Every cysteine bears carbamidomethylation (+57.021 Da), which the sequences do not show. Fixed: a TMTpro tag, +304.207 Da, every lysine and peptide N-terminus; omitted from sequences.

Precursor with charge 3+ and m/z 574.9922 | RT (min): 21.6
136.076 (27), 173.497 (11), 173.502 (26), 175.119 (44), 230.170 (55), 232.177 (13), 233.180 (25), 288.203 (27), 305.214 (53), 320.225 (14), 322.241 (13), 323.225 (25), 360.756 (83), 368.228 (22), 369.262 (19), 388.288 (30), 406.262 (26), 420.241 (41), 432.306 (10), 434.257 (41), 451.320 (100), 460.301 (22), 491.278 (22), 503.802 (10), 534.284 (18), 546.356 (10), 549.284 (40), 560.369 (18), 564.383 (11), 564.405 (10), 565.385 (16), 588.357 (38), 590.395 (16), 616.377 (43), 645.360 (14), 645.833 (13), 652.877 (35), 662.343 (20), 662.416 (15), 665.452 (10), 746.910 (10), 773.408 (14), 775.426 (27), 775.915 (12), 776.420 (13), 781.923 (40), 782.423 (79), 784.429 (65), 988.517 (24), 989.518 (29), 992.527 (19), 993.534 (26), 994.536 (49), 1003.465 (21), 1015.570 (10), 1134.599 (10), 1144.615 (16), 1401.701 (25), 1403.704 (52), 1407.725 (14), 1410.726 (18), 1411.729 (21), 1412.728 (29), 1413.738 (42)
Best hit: EGPEGNDIRK (very strong)
Intensity explained: 22% | Bonds covered: 5 of 9 | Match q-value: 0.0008 | Taxon: Rattus norvegicus | Order not fixed by the main ion series: P3-E4, G5-D7, I8-R9
Marked peaks:
| m/z | ion |
|---|---|
| 305.214 | whole tag |
| 360.756 | y3²⁺ |
| 406.262 | a1 |
| 434.257 | b1 |
| 451.320 | y1 |
| 491.278 | b2 |
| 503.802 | y6²⁺ |
| 590.395 | y2-NH3 |
| 645.360 | y9²⁺ |
| 1003.465 | b7 |

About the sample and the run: The sample derives from Rattus norvegicus. Sample details: material: whole brain. Digestion enzyme: trypsin. Fragment spectra were generated by HCD and measured on Orbitrap Fusion.